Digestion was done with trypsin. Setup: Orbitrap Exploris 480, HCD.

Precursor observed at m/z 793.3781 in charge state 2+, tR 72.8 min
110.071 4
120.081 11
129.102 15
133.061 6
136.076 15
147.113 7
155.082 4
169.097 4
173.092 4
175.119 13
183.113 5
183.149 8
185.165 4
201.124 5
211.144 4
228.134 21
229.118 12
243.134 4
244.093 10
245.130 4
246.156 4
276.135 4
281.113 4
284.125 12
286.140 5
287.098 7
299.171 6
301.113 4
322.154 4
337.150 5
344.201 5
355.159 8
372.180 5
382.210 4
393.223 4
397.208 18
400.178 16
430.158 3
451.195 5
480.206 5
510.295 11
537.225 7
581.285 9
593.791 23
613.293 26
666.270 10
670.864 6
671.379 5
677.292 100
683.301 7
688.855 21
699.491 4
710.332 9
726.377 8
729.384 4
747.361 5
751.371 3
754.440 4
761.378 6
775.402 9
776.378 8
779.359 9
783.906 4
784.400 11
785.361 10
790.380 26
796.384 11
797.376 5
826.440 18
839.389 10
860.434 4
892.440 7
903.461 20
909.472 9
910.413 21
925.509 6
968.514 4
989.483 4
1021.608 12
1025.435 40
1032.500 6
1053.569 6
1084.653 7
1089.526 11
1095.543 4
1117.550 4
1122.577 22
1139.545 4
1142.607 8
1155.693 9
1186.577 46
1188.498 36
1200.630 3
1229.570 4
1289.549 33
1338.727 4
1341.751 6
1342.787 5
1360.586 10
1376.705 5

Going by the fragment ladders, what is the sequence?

A neutral mass of 1584.742 Da follows from the precursor at m/z 793.3781 with charge 2+.

In the y series, reading runs from the C-terminus and begins at water plus a proton (19.018):
y1 175.119: +156.101 = R
y2 322.154: +147.035 = M(+15.99)
y3 451.195: +129.041 = E
y5 677.292: +226.097 = a gap consistent with E + P
y6 790.380: +113.088 = L/I
y7 903.461: +113.081 = L/I
y8 1032.500: +129.039 = E
y9 1089.526: +57.026 = G
y10 1186.577: +97.051 = P
Delta (MH+ - last y): 399.17 = residues not identified by this step

From the N-terminus, the b series, with one proton (1.007) as its origin:
b2 229.118: +228.111 = a gap consistent with D + L/I, or E + V, or M + P
b3 286.140: +57.022 = G
b4 400.178: +114.038 = N
b? 683.301: +283.123 = a gap consistent with P + W
b? 796.384: +113.083 = L/I
b? 909.472: +113.088 = L/I

These singly charged ions give only part of the sequence: [228.111 Da]GNPGELL[226.097 Da]EM[+15.9949]R. L stands for leucine or isoleucine, which have the same mass.

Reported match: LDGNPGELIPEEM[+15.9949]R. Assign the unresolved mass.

- LD: calculated 228.111, observed 228.111
- PE: calculated 226.095, observed 226.097
Peptide mass: 1584.745 Da (calculated).

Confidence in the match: almost certain, 99%
Ions assigned:
175.119 y1
201.124 a2
229.118 b2
284.125 int(PGE)
286.140 b3
287.098 int(DGN)
322.154 y2
397.208 int(PGEL)
400.178 b4
451.195 y3
480.206 b5-NH3
510.295 int(PGELI)
537.225 b6-NH3
593.791 y10++
613.293 y5-CH4SO
666.270 b7-NH3
677.292 y5
683.301 b7
726.377 y6-CH4SO
761.378 precursor-CH4SO++
779.359 b8-NH3
790.380 y6
796.384 b8
892.440 b9-NH3
903.461 y7
909.472 b9
989.483 b10-NH3
1032.500 y8
1089.526 y9
1117.550 b11-H2O
1122.577 y10-CH4SO
1186.577 y10
Looks chimeric with: GGLATYDAEEGMFAR, 2+, precursor 794.36. Ions: b3 228.134, y2 246.156, b4 299.171, y3 393.223, y5 581.285, y6 710.332, y8 910.413, y9 1025.435, y10 1188.498, y11 1289.549, y12 1360.586